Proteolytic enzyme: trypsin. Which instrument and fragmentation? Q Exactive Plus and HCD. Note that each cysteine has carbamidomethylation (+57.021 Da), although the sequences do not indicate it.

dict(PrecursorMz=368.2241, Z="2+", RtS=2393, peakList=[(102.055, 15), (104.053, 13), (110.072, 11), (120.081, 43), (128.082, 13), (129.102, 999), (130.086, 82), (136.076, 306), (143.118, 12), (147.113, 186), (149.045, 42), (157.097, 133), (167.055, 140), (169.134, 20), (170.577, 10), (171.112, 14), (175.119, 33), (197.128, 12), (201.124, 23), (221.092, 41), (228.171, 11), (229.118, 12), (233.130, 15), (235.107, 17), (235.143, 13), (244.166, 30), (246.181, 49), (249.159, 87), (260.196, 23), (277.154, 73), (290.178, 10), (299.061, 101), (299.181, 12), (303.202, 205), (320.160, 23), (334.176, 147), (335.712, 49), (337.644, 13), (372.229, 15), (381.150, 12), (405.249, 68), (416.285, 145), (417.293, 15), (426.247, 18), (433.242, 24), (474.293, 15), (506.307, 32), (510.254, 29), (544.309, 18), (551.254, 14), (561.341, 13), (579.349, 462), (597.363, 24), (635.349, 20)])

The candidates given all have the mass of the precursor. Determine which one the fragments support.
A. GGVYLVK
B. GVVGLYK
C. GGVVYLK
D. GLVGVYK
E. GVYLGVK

Pick E, GVYLGVK. The b and y ion matches total 2 for A, 4 for B, 2 for C, 2 for D and 9 for E.

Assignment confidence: very high, 99%
Marked peaks:
* 129.102 = a2
* 579.349 = y5
* 136.076 = imm Y
* 303.202 = y3
* 147.113 = y1
* 334.176 = internal YLG
* 416.285 = y4
* 157.097 = b2
* 249.159 = internal YL-CO
* 130.086 = y1-NH3
* 277.154 = internal YL
* 405.249 = a4
* 246.181 = y2
* 433.242 = b4
* 320.160 = b3
* 171.112 = internal LG
* 143.118 = internal LG-CO
* 228.171 = y2-H2O
* 290.178 = y5^2